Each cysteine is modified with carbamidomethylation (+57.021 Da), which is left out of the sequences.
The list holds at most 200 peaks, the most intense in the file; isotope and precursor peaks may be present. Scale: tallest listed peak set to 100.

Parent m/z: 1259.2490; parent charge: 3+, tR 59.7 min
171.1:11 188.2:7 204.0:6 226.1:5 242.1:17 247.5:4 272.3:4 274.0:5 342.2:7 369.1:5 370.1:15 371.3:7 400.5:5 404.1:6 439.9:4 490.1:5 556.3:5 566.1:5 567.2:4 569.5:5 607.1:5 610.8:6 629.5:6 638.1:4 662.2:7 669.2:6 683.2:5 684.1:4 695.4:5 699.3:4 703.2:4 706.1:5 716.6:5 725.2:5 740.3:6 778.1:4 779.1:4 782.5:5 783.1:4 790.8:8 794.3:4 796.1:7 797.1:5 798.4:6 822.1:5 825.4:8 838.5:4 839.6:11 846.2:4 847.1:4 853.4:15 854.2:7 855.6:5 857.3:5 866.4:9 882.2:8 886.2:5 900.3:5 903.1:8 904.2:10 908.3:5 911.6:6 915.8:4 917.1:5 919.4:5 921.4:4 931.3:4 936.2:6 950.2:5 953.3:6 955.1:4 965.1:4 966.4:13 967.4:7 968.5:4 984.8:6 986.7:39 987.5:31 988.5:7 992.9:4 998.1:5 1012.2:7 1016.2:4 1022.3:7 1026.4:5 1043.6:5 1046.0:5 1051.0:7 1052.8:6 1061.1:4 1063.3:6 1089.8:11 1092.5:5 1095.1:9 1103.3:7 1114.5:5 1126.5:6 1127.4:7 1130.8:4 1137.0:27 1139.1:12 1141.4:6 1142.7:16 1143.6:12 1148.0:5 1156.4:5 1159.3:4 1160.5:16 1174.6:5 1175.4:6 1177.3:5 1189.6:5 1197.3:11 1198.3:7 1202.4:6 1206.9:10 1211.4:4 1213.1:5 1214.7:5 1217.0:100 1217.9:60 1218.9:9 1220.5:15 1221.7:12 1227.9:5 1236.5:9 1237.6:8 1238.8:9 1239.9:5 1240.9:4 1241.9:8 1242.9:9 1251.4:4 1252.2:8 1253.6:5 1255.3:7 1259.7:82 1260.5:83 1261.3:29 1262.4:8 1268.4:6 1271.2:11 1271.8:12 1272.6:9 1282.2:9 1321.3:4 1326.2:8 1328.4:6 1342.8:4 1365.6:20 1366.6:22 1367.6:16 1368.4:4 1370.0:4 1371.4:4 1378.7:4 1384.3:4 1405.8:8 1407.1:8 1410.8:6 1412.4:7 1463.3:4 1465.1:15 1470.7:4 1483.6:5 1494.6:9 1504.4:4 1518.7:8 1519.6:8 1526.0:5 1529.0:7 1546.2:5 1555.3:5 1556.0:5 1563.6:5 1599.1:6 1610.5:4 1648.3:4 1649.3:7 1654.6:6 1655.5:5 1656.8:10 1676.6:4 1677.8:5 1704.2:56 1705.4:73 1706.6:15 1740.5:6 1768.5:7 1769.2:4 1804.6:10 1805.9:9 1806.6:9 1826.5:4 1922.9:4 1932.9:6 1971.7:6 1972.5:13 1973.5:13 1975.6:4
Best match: GAP[+15.9949]GAP[+15.9949]GEAGRP[+15.9949]GLP[+15.9949]GPMGLP[+15.9949]GFCEPAACLGASAYASAR
Confidence: 0.30
Not ruled out: GAP[+15.9949]GAP[+15.9949]GEAGRPGLP[+15.9949]GP[+15.9949]MGLP[+15.9949]GFCEPAACLGASAYASAR, probability 0.20; GAP[+15.9949]GAP[+15.9949]GEAGRPGLP[+15.9949]GPM[+15.9949]GLP[+15.9949]GFCEPAACLGASAYASAR, probability 0.15
Precursor neutral mass: 3774.725 Da
Interpreted peaks (best match): 1217.0 [y37 3+] | 1704.2 [y34 2+] | 986.7 [y19 2+] | 1137.0 [y22 2+] | 1365.6 [y14] | 242.1 [b3] | 853.4 [y9] | 370.1 [b5] | 966.4 [y10] | 1236.5 [b14] | 1494.6 [y15] | 1237.6 [b14 13C] | 1405.8 [b29 2+] | 903.1 [b20 2+] | 1518.7 [y30 2+] | 854.2 [y9 13C] | 967.4 [y10 13C] | 1126.5 [y11] | 669.2 [b8] | 740.3 [b9] | 1654.6 [y16] | 1655.5 [y16 13C]

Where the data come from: Taxon: Sus scrofa domesticus. Experimental condition: material: articular cartilage explant; medium: SILAC DMEM with 10% dialyzed FBS, heavy arginine and lysine. Proteins were cut into peptides with trypsin. Measured on Orbitrap Fusion Lumos (HCD). Low-resolution MS/MS; allow 0.5 m/z on fragment masses.